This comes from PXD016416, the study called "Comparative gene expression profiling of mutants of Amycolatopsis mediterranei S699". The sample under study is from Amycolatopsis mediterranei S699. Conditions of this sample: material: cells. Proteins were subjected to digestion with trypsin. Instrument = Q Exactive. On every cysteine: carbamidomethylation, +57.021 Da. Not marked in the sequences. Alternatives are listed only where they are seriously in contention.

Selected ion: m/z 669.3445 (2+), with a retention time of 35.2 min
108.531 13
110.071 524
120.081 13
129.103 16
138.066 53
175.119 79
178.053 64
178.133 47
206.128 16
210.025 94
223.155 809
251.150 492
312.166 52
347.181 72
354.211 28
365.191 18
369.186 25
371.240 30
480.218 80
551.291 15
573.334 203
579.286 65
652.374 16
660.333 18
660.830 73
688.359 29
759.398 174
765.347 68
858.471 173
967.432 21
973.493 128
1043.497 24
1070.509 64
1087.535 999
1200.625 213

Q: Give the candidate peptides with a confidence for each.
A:
* HINDVADTTPVR [99%]

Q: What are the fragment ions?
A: 1087.535: y10, 223.155: a2, 110.071: imm(H), 251.150: b2, 1200.625: y11, 573.334: y5, 759.398: y7, 858.471: y8, 973.493: y9, 480.218: b4, 175.119: y1, 660.830: precursor-NH3^2, 347.181: b3-H2O, 765.347: b7, 579.286: b5, 1070.509: y10-NH3, 371.240: y3, 688.359: y6, 354.211: y3-NH3, 660.333: precursor-H2O^2, 365.191: b3, 551.291: a5

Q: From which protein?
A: Uncharacterized protein (RAM_16120, A0A9R0NW22), residues 54 to 65.

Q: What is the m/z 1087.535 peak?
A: m/z 1087.535 is labelled y10, which refers to the last 10 residues (NDVADTTPVR), charge 1+.

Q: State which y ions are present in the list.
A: y1, y3, y5, y6, y7, y8, y9, y10 and y11.